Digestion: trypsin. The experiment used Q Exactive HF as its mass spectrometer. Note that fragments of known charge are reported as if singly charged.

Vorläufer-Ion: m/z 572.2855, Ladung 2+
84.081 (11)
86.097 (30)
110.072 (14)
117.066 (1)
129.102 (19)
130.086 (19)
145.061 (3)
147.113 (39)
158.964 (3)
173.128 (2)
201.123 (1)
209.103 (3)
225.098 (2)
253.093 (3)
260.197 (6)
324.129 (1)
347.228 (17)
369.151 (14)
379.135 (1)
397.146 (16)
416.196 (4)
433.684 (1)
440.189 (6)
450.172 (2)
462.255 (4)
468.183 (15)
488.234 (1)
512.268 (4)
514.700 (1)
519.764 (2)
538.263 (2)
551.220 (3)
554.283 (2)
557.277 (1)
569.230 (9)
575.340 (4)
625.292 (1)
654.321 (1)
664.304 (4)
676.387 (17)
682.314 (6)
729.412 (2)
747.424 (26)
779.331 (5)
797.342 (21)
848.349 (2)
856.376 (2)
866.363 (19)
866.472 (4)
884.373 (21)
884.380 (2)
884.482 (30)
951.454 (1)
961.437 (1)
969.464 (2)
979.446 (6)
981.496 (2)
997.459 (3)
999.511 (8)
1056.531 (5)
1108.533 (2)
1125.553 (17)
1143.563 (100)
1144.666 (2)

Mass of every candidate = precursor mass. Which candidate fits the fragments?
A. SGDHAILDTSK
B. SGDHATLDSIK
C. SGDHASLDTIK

The answer is B, SGDHATLDSIK. Compare the matched b and y ions: 10 for A, 18 for B and 12 for C.

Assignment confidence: firm, 99%
Annotated peaks: 1143.56 is precursor, 147.11 is y1, 884.48 is y8, 86.10 is immonium L/I, 747.42 is y7, 797.34 is b8, 884.37 is b9, 866.36 is b9-H2O, 130.09 is y1-NH3, 129.10 is y1-H2O, 347.23 is y3, 676.39 is y6, 397.15 is b4, 468.18 is b5, 110.07 is immonium H, 369.15 is a4, 84.08 is immonium K-NH3, 569.23 is b6, 999.51 is y9, 440.19 is a5, 979.45 is b10-H2O, 260.20 is y2, 682.31 is b7, 1056.53 is y10, 779.33 is b8-H2O, 664.30 is b7-H2O, 462.26 is y4, 866.47 is y8-H2O, 575.34 is y5, 551.22 is b6-H2O, 209.10 is int(HA), 997.46 is b10, 145.06 is b2, 253.09 is int(DH), 173.13 is int(SI-CO), 981.50 is y9-H2O, 225.10 is int(DH-CO), 969.46 is a10, 856.38 is a9, 729.41 is y7-H2O, 450.17 is b5-H2O, 519.76 is y10-H2O++, 379.14 is b4-H2O, 654.32 is a7, 324.13 is int(DHA), 117.07 is a2, 433.68 is b9-H2O++, 201.12 is int(SI)